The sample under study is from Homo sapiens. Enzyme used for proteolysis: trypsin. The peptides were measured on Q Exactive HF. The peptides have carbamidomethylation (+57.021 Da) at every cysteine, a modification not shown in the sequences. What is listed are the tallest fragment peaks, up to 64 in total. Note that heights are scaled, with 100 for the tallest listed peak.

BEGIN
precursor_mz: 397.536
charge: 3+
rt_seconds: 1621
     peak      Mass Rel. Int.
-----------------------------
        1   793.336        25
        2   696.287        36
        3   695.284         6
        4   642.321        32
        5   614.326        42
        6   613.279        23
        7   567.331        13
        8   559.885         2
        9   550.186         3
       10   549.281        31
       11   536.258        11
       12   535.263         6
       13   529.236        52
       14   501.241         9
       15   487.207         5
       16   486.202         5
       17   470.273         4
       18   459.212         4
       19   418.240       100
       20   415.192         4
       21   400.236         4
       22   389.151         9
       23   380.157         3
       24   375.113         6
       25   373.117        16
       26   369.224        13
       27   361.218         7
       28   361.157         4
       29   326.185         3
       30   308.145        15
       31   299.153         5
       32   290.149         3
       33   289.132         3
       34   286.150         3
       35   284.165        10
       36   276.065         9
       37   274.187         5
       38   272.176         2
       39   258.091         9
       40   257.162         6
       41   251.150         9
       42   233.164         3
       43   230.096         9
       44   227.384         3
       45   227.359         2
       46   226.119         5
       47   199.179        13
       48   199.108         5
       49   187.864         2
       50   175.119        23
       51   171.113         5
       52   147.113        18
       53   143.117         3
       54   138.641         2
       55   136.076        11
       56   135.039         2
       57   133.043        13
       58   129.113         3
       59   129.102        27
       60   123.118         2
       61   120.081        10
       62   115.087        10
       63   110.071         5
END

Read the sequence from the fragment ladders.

In neutral form, the 3+ precursor at m/z 397.536 has a mass of 1189.586 Da.

y-ion ladder, read starting at the C-terminus, from H2O plus a proton (19.018):
y1 175.119: +156.101 = R
y2 274.187: +99.068 = V
y3 361.218: +87.031 = S
y4 418.240: +57.022 = G
y5 549.281: +131.041 = M
From the last y ion to the intact peptide (MH+): 641.31 = residues not identified by this step

The b series is read from the N-terminus and starts from a proton (1.007):
b2 286.150: +285.143 = tentatively E + R, or V + W, order unknown
b3 415.192: +129.042 = E
b4 529.236: +114.044 = N
b5 642.321: +113.085 = L/I

Together the steps give [gap 285.143]ENLMGSVR, with each open stretch written as its mass. L is written for L/I.

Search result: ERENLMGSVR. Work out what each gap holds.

Gap 285.143 -> ER (285.144)
Calculated mass 1189.587 Da; observed 1189.586 Da.

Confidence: secure, 99%
Annotated peaks: {"175.119": "y1 +R", "274.187": "y2 +V", "361.218": "y3 +S", "418.240": "y4 +G", "549.281": "y5 +M", "286.150": "b2 +ER", "415.192": "b3 +E", "529.236": "b4 +N", "642.321": "b5 +L", "459.212": "b8 2+ +MGS", "257.162": "y2-NH3", "501.241": "a4", "614.326": "a5", "129.113": "Imm-R"}